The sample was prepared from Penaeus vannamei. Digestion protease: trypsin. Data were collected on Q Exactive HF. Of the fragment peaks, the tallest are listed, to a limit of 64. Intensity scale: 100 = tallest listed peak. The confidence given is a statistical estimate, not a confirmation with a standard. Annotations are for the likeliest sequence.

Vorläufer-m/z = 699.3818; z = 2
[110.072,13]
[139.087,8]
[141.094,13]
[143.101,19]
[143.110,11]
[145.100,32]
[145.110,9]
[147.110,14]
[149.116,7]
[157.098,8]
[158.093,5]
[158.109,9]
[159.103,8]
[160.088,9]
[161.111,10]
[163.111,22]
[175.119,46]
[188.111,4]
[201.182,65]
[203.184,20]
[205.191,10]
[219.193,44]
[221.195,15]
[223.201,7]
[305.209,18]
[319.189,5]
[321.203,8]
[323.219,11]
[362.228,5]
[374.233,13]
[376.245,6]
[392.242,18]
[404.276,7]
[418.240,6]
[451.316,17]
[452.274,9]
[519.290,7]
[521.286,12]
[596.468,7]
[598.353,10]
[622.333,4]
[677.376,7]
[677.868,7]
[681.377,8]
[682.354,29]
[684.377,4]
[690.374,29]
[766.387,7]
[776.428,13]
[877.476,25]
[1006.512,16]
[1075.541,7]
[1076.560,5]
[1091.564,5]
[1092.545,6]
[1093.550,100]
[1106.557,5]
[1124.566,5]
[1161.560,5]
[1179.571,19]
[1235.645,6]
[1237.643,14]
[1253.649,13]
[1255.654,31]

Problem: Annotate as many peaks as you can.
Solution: 175.12 (y1), 418.24 (y4), 519.29 (y5), 776.43 (y8), 877.48 (y9), 1006.51 (y10), 392.24 (b1), 521.29 (b2), 622.33 (b3), 766.39 (b5), 1124.57 (b9), 158.09 (y1-NH3), 1106.56 (b9-H2O), 690.37 (precursor-H2O(2+)), 305.21 (whole tag)

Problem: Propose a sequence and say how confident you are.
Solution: (itraq8)-SETGSLTGSVR (99%)